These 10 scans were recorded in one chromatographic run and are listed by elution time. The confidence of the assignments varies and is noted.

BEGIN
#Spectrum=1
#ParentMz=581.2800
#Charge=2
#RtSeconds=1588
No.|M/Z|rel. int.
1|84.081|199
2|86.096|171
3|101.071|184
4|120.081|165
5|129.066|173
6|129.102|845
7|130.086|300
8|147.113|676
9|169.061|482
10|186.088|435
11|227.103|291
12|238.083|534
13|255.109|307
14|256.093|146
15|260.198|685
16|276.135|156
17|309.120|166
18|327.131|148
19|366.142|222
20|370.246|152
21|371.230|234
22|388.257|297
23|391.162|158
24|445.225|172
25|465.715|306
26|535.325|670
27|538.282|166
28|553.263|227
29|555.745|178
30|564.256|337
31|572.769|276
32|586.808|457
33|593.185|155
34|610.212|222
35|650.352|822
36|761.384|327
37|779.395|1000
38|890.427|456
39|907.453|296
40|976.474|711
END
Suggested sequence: GQS[Dehydrated]QEDFQLK
Assignment confidence: 90%
Identified fragments:
147.113 → y(1)
260.198 → y(2)
388.257 → y(3)
535.325 → y(4)
650.352 → y(5)
779.395 → y(6)
907.453 → y(7)
976.474 → y(8)
186.088 → b(2)
255.109 → b(3)
129.102 → y(1)-H2O
130.086 → y(1)-NH3
370.246 → y(3)-H2O
371.230 → y(3)-NH3
761.384 → y(6)-H2O
890.427 → y(7)-NH3
445.225 → y(7)-H2O^2
169.061 → b(2)-NH3
238.083 → b(3)-NH3
366.142 → b(4)-NH3
610.212 → b(6)-NH3
572.769 → prec-NH3^2
276.135 → internal-FQ
309.120 → internal-S[Dehydrated]QE-H2O
327.131 → internal-S[Dehydrated]QE
391.162 → internal-DFQ
84.081 → imm K-NH3
86.096 → imm L/I
101.071 → imm Q
120.081 → imm F

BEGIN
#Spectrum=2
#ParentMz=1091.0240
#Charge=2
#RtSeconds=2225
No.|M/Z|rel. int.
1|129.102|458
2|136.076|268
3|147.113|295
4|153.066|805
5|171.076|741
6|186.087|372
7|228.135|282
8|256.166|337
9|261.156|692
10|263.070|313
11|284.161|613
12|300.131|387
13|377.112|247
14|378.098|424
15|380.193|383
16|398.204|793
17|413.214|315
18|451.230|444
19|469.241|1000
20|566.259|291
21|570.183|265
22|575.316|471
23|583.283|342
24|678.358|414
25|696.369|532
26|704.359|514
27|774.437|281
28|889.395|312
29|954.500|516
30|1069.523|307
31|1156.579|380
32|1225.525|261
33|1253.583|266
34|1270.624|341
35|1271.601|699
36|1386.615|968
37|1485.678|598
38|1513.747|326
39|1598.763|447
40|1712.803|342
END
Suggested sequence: [Acetyl]-AGINANLVDSDDHIESNINK
Assignment confidence: 80%
Identified fragments:
147.113 → y(1)
261.156 → y(2)
575.316 → y(5)
704.359 → y(6)
954.500 → y(8)
1069.523 → y(9)
1386.615 → y(12)
1485.678 → y(13)
1598.763 → y(14)
1712.803 → y(15)
171.076 → b(2)
284.161 → b(3)
398.204 → b(4)
469.241 → b(5)
583.283 → b(6)
696.369 → b(7)
129.102 → y(1)-H2O
1253.583 → y(11)-H2O
153.066 → b(2)-H2O
380.193 → b(4)-H2O
451.230 → b(5)-H2O
566.259 → b(6)-NH3
678.358 → b(7)-H2O
256.166 → a(3)
186.087 → internal-NA
228.135 → internal-IN
300.131 → internal-NAN
413.214 → internal-INAN

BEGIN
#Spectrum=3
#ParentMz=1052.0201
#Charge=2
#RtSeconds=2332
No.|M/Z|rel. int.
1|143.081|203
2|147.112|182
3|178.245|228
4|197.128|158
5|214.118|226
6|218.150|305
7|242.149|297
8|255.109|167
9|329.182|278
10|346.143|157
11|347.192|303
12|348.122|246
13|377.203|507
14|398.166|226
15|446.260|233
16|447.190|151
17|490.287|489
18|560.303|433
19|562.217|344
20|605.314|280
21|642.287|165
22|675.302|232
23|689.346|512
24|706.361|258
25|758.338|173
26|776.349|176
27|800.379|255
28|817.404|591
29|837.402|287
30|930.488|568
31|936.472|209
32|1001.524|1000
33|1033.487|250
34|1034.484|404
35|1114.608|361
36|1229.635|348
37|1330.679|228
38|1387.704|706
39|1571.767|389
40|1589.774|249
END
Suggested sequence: AAVNGTW[Oxidation]GTDIALQENVEAK
Assignment confidence: 90%
Identified fragments:
147.112 → y(1)
218.150 → y(2)
347.192 → y(3)
446.260 → y(4)
560.303 → y(5)
689.346 → y(6)
817.404 → y(7)
930.488 → y(8)
1001.524 → y(9)
1114.608 → y(10)
1229.635 → y(11)
1330.679 → y(12)
1387.704 → y(13)
1589.774 → y(14)
143.081 → b(2)
242.149 → b(3)
329.182 → y(3)-H2O
800.379 → y(7)-NH3
1571.767 → y(14)-H2O
837.402 → y(15)-NH3^2
214.118 → internal-VN

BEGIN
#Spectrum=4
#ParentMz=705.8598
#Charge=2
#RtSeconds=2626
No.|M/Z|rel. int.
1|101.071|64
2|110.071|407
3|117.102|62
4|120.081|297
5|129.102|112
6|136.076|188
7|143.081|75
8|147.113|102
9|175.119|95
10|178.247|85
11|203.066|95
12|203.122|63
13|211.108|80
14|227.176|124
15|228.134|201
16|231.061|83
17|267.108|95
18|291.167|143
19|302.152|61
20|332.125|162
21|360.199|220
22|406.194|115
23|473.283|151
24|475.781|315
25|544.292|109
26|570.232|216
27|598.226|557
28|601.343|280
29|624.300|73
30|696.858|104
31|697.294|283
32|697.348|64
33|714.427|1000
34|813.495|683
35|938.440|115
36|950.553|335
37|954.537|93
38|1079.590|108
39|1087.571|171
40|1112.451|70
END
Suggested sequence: SD[Dehydrated]FEHVLQIANR
Assignment confidence: 55%
Alternative assignments: S[Dehydrated]DFEHVLQIANR (20%); SDFE[Dehydrated]HVLQIANR (5%)
Identified fragments (best match):
175.119 → y(1)
360.199 → y(3)
473.283 → y(4)
601.343 → y(5)
714.427 → y(6)
813.495 → y(7)
950.553 → y(8)
475.781 → y(8)^2
1079.590 → y(9)
332.125 → b(3)
598.226 → b(5)
697.294 → b(6)
938.440 → b(8)
570.232 → a(5)
696.858 → prec-H2O^2
697.348 → prec-NH3^2
267.108 → internal-EH
101.071 → imm Q
110.071 → imm H
120.081 → imm F

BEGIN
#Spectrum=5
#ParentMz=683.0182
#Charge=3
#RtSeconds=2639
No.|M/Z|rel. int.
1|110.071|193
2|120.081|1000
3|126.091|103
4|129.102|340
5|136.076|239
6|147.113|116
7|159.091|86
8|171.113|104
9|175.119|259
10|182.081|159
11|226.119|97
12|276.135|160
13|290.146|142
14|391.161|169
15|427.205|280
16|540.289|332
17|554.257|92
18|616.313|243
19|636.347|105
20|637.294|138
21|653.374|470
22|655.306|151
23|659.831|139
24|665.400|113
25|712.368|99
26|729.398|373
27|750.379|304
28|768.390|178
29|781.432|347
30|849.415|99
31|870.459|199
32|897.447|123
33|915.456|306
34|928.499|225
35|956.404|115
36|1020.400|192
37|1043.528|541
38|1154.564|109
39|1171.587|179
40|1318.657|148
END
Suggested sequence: [Acetyl]-KQM[Oxidation]GIIFQDFQLLHDR
Assignment confidence: 90%
Identified fragments:
175.119 → y(1)
290.146 → y(2)
427.205 → y(3)
540.289 → y(4)
653.374 → y(5)
781.432 → y(6)
928.499 → y(7)
1043.528 → y(8)
1171.587 → y(9)
1318.657 → y(10)
659.831 → y(10)^2
171.113 → b(1)
616.313 → b(5)
729.398 → b(6)
636.347 → y(5)-NH3
1154.564 → y(9)-NH3
665.400 → b(6)-CH4SO
712.368 → b(6)-NH3
870.459 → b(14)-H2O^2
276.135 → internal-FQ
391.161 → internal-FQD
110.071 → imm H
120.081 → imm F

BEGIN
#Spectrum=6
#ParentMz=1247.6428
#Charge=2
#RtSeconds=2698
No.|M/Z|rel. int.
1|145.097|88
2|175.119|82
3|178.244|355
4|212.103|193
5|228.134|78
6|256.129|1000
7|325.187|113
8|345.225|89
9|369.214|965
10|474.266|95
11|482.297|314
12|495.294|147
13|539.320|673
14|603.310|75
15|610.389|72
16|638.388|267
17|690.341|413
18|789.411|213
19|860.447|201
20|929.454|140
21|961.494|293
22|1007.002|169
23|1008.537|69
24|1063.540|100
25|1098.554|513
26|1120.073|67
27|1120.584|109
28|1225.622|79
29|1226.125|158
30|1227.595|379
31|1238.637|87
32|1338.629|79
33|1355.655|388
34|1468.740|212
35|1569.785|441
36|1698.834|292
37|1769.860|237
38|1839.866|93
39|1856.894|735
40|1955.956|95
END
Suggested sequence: [Delta:H(2)C(2)]-TQLLGVSAETLQEHTAVSEEVAR
Assignment confidence: 80%
Identified fragments:
175.119 → y(1)
345.225 → y(3)
474.266 → y(4)
603.310 → y(5)
690.341 → y(6)
789.411 → y(7)
860.447 → y(8)
961.494 → y(9)
1098.554 → y(10)
1227.595 → y(11)
1355.655 → y(12)
1468.740 → y(13)
1569.785 → y(14)
1698.834 → y(15)
1769.860 → y(16)
1856.894 → y(17)
1955.956 → y(18)
1007.002 → y(19)^2
1063.540 → y(20)^2
1120.073 → y(21)^2
256.129 → b(2)
369.214 → b(3)
482.297 → b(4)
539.320 → b(5)
638.388 → b(6)
1338.629 → y(12)-NH3
1839.866 → y(17)-NH3
1008.537 → b(10)-H2O
228.134 → a(2)
610.389 → a(6)
1238.637 → prec-H2O^2
1120.584 → y(21)^2+i

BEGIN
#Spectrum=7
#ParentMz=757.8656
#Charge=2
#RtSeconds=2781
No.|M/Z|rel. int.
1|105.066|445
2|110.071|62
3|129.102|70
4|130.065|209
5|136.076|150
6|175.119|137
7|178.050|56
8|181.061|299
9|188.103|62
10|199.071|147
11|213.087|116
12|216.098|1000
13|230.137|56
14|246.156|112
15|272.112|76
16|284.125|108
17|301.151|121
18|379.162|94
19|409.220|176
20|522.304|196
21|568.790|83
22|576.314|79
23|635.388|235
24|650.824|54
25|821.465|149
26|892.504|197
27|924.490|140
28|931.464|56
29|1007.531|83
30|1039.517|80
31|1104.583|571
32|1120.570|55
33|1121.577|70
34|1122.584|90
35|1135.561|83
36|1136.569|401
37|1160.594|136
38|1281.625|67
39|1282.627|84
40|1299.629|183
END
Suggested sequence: none found

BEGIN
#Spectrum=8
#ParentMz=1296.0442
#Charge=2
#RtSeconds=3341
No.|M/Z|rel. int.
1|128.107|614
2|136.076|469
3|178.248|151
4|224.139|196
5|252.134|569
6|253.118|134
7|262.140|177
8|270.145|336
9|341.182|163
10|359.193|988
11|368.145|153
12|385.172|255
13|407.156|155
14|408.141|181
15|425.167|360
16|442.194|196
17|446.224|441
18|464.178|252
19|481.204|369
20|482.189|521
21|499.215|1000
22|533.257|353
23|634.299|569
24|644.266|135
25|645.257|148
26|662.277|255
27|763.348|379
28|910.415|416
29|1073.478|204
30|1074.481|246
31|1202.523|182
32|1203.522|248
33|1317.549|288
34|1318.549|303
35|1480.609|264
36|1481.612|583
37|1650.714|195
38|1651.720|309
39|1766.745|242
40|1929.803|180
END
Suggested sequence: [Carbamyl]-INDGGYYDGLYDEYFETSSPDK
Assignment confidence: 50%
Identified fragments:
262.140 → y(2)
359.193 → y(3)
446.224 → y(4)
533.257 → y(5)
634.299 → y(6)
763.348 → y(7)
910.415 → y(8)
1073.478 → y(9)
1202.523 → y(10)
1317.549 → y(11)
1480.609 → y(12)
1650.714 → y(14)
341.182 → y(3)-H2O
645.257 → b(6)-H2O
408.141 → internal-YDE
136.076 → imm Y
1074.481 → y(9)+i
1203.522 → y(10)+i
1318.549 → y(11)+i
1651.720 → y(14)+i

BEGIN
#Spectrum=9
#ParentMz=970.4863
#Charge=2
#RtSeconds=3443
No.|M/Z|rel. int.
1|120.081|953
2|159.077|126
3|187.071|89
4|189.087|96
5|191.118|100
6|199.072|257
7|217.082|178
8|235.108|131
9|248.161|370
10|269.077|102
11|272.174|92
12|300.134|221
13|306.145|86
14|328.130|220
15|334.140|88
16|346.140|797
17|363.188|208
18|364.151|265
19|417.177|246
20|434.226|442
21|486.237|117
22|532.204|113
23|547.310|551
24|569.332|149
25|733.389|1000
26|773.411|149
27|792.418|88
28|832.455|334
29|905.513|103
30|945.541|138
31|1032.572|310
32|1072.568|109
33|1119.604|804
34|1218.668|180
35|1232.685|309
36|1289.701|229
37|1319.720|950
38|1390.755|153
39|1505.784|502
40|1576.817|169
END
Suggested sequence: ESFAN[Deamidated]ASLSSLVWLADTK
Assignment confidence: 99%
Identified fragments:
248.161 → y(2)
363.188 → y(3)
434.226 → y(4)
547.310 → y(5)
733.389 → y(6)
832.455 → y(7)
945.541 → y(8)
1032.572 → y(9)
1119.604 → y(10)
1232.685 → y(11)
1319.720 → y(12)
1390.755 → y(13)
1505.784 → y(14)
1576.817 → y(15)
217.082 → b(2)
364.151 → b(3)
199.072 → b(2)-H2O
346.140 → b(3)-H2O
417.177 → b(4)-H2O
532.204 → b(5)-H2O
189.087 → a(2)
159.077 → internal-AS
187.071 → internal-AN[Deamidated]
235.108 → internal-SF
306.145 → internal-SFA
334.140 → internal-FAN[Deamidated]
486.237 → internal-WLAD
120.081 → imm F

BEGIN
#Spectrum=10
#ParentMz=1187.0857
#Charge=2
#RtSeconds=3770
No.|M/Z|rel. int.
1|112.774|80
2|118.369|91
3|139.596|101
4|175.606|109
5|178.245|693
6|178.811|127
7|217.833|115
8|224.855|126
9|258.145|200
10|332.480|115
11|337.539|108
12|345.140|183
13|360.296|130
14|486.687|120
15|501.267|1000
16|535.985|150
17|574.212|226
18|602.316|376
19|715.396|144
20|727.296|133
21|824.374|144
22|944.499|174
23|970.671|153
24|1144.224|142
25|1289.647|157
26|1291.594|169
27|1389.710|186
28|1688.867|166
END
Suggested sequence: DNTNELGQIVDMVTQLTPEQK
Assignment confidence: 90%
Protein's organism: Prevotella intermedia
Peptide ends: one end was not made by the enzyme
Identified fragments:
501.267 → y(4)
602.316 → y(5)
715.396 → y(6)
944.499 → y(8)
1289.647 → y(11)
574.212 → b(5)
258.145 → y(2)-NH3
727.296 → b(7)-NH3
345.140 → internal-TNE

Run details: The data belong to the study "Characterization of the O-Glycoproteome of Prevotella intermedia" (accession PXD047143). The sample derives from Prevotella intermedia ATCC 25611 = DSM 20706. Conditions of this sample: strain: ATCC 25611. Proteins were digested with trypsin. The instrument was Orbitrap Fusion Lumos.